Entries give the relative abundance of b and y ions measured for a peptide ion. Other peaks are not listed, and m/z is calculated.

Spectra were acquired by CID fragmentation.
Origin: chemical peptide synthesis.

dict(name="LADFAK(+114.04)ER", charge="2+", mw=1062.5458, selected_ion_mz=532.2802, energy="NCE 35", peaks=[
    (175.119,23,"y1"),
    (185.128,22,"b2"),
    (300.155,36,"b3"),
    (304.162,34,"y2"),
    (309.172,2,"y4++"),
    (380.703,2,"b6++"),
    (382.706,8,"y5++"),
    (440.220,82,"y6++"),
    (445.224,11,"b7++"),
    (447.224,100,"b4"),
    (475.738,69,"y7++"),
    (518.261,35,"b5"),
    (546.299,66,"y3"),
    (617.337,78,"y4"),
    (760.399,24,"b6"),
    (764.405,46,"y5"),
    (879.432,68,"y6"),
    (889.441,16,"b7"),
    (950.469,8,"y7")
])

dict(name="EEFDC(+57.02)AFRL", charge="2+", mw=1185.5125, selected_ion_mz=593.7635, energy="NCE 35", peaks=[
    (259.092,6,"b2"),
    (288.203,58,"y2"),
    (333.673,2,"y5++"),
    (391.187,4,"y6++"),
    (406.161,2,"b3"),
    (435.271,100,"y3"),
    (464.721,26,"y7++"),
    (506.309,38,"y4"),
    (521.188,6,"b4"),
    (528.216,94,"b8++"),
    (529.242,19,"y8++"),
    (666.339,26,"y5"),
    (681.218,2,"b5"),
    (752.256,4,"b6"),
    (781.366,19,"y6"),
    (899.324,6,"b7"),
    (928.435,23,"y7"),
    (1055.425,8,"b8")
])

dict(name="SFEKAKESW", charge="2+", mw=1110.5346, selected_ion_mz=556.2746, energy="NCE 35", peaks=[
    (205.097,51,"y1"),
    (235.108,53,"b2"),
    (292.129,48,"y2"),
    (346.192,5,"b6++"),
    (364.150,21,"b3"),
    (374.703,7,"y6++"),
    (410.714,11,"b7++"),
    (421.172,12,"y3"),
    (439.224,27,"y7++"),
    (454.230,27,"b8++"),
    (492.245,15,"b4"),
    (512.759,41,"y8++"),
    (549.267,31,"y4"),
    (563.282,21,"b5"),
    (620.304,100,"y5"),
    (691.377,27,"b6"),
    (748.399,97,"y6"),
    (820.420,36,"b7"),
    (877.441,95,"y7"),
    (907.452,51,"b8")
])

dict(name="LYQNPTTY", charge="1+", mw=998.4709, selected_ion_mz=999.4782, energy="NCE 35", peaks=[
    (384.177,1,"y3"),
    (405.213,6,"b3"),
    (481.229,59,"y4"),
    (519.256,35,"b4"),
    (595.272,32,"y5"),
    (616.309,5,"b5"),
    (717.357,16,"b6"),
    (723.331,22,"y6"),
    (818.404,100,"b7"),
    (886.394,3,"y7")
])

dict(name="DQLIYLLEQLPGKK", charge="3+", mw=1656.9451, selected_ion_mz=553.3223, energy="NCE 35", peaks=[
    (244.093,14,"b2"),
    (357.177,6,"b3"),
    (429.282,2,"y4"),
    (456.779,1,"y8++"),
    (470.261,2,"b4"),
    (513.321,3,"y9++"),
    (542.366,13,"y5"),
    (594.853,33,"y10++"),
    (651.395,23,"y11++"),
    (707.937,100,"y12++")
])

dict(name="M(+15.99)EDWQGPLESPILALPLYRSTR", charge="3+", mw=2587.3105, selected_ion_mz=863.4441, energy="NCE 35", peaks=[
    (277.085,1,"b2"),
    (392.112,5,"b3"),
    (446.754,3,"y7++"),
    (503.296,3,"y8++"),
    (538.814,2,"y9++"),
    (578.192,6,"b4"),
    (700.425,4,"y12++"),
    (706.250,10,"b5"),
    (743.941,12,"y13++"),
    (763.272,4,"b6"),
    (808.462,7,"y14++"),
    (913.530,32,"y16++"),
    (942.041,100,"y17++"),
    (1006.070,28,"y18++"),
    (1099.110,18,"y19++"),
    (1102.451,2,"b9"),
    (1157.083,13,"b20++")
])